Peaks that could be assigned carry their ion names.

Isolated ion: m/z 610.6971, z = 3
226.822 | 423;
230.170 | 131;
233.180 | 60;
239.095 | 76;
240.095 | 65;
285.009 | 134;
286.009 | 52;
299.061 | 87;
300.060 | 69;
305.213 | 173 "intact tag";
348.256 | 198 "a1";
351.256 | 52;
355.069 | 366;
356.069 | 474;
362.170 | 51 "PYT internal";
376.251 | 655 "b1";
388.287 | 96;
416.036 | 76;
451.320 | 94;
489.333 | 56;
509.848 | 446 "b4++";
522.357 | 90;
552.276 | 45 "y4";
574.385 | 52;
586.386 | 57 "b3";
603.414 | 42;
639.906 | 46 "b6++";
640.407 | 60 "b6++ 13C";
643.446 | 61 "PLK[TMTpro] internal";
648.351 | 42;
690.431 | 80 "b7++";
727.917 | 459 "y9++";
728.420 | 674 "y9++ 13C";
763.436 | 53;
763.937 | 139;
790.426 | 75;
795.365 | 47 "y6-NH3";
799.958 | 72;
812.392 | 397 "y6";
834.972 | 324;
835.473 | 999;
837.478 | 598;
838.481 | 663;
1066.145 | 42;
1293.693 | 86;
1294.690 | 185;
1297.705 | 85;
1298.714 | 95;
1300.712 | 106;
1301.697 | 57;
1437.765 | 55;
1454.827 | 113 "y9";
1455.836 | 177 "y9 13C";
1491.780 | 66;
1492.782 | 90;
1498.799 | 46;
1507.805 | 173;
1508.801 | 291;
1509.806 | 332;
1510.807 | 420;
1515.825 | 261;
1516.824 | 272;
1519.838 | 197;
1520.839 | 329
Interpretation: [TMTpro]-APLK[TMTpro]PYTFER
Confidence: 99%
Mods: a TMTpro tag on the N-terminus and a TMTpro tag on K4; Theoretical neutral mass: 1829.0697 Da; Precursor error: -0.1 ppm; Backbone bonds with an ion: 5 of 9; Protein match: NADP-dependent alcohol dehydrogenase (adhA, Q6MPF5); Position in protein: 14-23; Species: Bdellovibrio bacteriovorus

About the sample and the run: The sample analysed here came from Bdellovibrio bacteriovorus HD100. The study measures the proteome of the predatory bacterium Bdellovibrio bacteriovorus HD100 across its whole predatory life cycle on Escherichia coli K-12 MG1655 prey, sampling from 15 min to 7 h after mixing, plus attack-phase predator and prey-only controls. Each biological replicate (five in total) was TMTpro 18-plex labelled with a pooled reference, then fractionated at high pH before LC-MS/MS. Sample details: strain: HD100 and K-12 MG1655; material: cell pellet; genotype: wild type; medium: Ca/HEPES buffer. Digestion was done with trypsin. Acquired on Orbitrap Fusion Lumos.